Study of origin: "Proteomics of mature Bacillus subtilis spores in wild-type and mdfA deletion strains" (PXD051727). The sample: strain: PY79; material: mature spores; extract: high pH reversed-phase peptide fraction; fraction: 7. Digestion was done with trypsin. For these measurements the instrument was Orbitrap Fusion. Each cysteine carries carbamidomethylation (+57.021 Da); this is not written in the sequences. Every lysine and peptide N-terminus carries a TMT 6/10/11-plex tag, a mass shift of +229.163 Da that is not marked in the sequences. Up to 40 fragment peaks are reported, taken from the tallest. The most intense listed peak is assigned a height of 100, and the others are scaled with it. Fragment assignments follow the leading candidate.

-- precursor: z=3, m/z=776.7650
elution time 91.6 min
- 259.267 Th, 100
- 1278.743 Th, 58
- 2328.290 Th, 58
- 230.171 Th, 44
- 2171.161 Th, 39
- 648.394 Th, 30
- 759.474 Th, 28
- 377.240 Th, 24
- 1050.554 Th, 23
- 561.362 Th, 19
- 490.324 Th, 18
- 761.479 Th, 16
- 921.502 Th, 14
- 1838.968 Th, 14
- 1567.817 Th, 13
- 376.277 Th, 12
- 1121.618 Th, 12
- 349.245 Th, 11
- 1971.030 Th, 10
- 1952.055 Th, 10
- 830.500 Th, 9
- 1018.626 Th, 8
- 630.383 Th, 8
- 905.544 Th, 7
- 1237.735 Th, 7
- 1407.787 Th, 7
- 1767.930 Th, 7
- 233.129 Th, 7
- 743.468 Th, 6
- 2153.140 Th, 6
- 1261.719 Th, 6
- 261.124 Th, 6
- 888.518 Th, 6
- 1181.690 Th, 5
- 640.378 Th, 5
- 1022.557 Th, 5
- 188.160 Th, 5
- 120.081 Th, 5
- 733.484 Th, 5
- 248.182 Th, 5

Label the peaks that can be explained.
1278.743,y8
2328.290,precursor
230.171,whole tag
648.394,b4
759.474,y4-NH3
377.240,b1
1050.554,b7
561.362,b3
490.324,b2
761.479,b5
921.502,b6
1838.968,y13
1567.817,y10
376.277,y1
349.245,a1
1952.055,y14
1018.626,y6
630.383,b4-H2O
905.544,y5
1407.787,y9
1767.930,y12
233.129,int(PY-CO)
743.468,b5-H2O
1261.719,y8-NH3
261.124,int(PY)
888.518,y5-NH3
1181.690,y7
1022.557,a7
120.081,immonium F
733.484,a5

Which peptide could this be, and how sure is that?
FLASICEPYLEPFRK
P(correct): 99%

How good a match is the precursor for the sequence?
Computed m/z 776.7657, giving -0.9 ppm error.

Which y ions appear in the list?
y1, y5, y6, y7, y8, y9, y10, y12, y13 and y14.